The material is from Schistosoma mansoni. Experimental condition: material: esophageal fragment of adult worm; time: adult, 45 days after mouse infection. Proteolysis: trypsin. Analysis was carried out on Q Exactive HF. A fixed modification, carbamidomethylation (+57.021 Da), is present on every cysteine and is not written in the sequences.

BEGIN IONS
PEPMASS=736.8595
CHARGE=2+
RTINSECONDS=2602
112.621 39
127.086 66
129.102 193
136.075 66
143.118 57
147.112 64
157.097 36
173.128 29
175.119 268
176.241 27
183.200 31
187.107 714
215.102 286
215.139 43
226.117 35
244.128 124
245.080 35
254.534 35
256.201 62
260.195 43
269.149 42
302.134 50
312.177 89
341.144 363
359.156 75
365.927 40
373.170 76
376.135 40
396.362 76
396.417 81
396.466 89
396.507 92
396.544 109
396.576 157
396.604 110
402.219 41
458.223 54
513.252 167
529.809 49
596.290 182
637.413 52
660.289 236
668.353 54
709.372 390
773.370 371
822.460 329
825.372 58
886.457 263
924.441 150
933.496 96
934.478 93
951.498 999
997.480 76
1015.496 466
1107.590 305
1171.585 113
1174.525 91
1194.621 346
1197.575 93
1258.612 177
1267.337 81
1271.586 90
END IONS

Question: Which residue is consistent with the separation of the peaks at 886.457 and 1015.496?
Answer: The observed gap, 129.039, agrees with the residue mass of glutamate (E), 129.043.

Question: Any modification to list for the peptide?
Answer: Yep: oxidation on M9.

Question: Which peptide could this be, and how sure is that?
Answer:
* DVSGVELLM[Oxidation]NSHR [99%]

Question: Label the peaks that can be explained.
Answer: 129.102 int. GV-28, 157.097 int. GV, 175.119 y1, 187.107 a2, 215.102 b2, 226.117 int. VSG-18, 244.128 int. VSG, 302.134 b3, 312.177 y2, 341.144 b4-18, 359.156 b4, 373.170 int. SGVE, 458.223 b5, 513.252 y4, 596.290 y5-64, 660.289 y5, 709.372 y6-64, 773.370 y6, 822.460 y7-64, 886.457 y7, 951.498 y8-64, 997.480 y8-18, 1015.496 y8, 1107.590 y10-64, 1171.585 y10, 1194.621 y11-64, 1258.612 y11

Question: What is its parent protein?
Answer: Spectrin beta chain (A0A3Q0KNV9), residues 1952 to 1964.

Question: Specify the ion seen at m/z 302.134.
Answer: The peak at m/z 302.134 belongs to b3, i.e. the first 3 residues (DVS), charge 1+.